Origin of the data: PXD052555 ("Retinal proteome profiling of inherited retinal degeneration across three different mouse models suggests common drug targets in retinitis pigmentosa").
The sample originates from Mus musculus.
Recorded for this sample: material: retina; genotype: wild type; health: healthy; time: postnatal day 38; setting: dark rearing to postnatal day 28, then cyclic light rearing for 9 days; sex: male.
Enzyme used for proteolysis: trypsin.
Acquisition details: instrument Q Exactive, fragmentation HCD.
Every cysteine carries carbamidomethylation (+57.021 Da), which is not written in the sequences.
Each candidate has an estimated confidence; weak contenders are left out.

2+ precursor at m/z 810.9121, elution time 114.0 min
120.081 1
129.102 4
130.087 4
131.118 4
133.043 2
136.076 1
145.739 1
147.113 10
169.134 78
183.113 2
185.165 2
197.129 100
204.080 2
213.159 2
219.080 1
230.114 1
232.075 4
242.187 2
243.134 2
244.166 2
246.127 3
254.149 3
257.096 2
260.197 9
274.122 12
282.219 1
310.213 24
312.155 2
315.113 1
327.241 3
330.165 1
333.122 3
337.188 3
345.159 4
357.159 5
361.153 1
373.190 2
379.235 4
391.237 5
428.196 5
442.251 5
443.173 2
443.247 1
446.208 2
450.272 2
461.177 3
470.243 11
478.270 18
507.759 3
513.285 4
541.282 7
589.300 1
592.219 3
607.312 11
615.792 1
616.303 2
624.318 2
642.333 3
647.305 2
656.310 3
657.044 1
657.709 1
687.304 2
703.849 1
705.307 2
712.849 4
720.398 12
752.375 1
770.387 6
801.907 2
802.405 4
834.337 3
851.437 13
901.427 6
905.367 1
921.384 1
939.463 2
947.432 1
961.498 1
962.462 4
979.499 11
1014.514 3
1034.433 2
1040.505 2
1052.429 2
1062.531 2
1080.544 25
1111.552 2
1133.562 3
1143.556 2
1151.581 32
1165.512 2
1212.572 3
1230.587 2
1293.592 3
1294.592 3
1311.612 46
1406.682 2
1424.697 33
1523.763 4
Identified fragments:
y1 +K	147.113
y2 +I	260.197
y3 +M	391.237
y4 +S	478.270
y5 +E	607.312
y6 +L	720.398
y7 +M	851.437
y8 +Q	979.499
y9 +T	1080.544
y10 +A	1151.581
y11 +C	1311.612
y11++	656.310
y12 +I	1424.697
y12++	712.849
y13 +V	1523.763
b2 +PV	197.129
b3 +I	310.213
b4 +C	470.243
b5 +A	541.282
b6 +T	642.333
b7 +Q	770.387
b8 +M	901.427
b9 +L	1014.514
b10 +E	1143.556
b11 +S	1230.587
y1-H2O	129.102
y1-NH3	130.087
y2-H2O	242.187
y5-H2O	589.300
y8-NH3	962.462
y9-H2O	1062.531
y10-H2O	1133.562
y11-H2O	1293.592
y11-NH3	1294.592
y11-H2O++	647.305
y12-H2O	1406.682
y12-H2O++	703.849
b6-H2O	624.318
b7-H2O	752.375
b11-H2O	1212.572
a2	169.134
a3	282.219
a4	442.251
a5	513.285
p-H2O++	801.907
p-NH3++	802.405
internal-VI-CO	185.165
internal-CA-CO	204.080
internal-VI	213.159
internal-SM	219.080
internal-TQ	230.114
internal-CA	232.075
internal-LE	243.134
internal-IC-CO	246.127
internal-IC	274.122
internal-LES-H2O	312.155
internal-CAT-H2O	315.113
internal-LES	330.165
internal-CAT	333.122
internal-ICA	345.159
internal-TQM	361.153
internal-VIC	373.190
internal-ICAT	446.208
immonium C(cam)	133.043
Sequences that fit:
#1 PVICATQMLESMIK	90%
Mods: only the fixed ones | Calculated monoisotopic mass: 1619.8085 Da | Intensity explained: 88% | Bond coverage: 13 of 13 | Order not fixed by the main ion series: none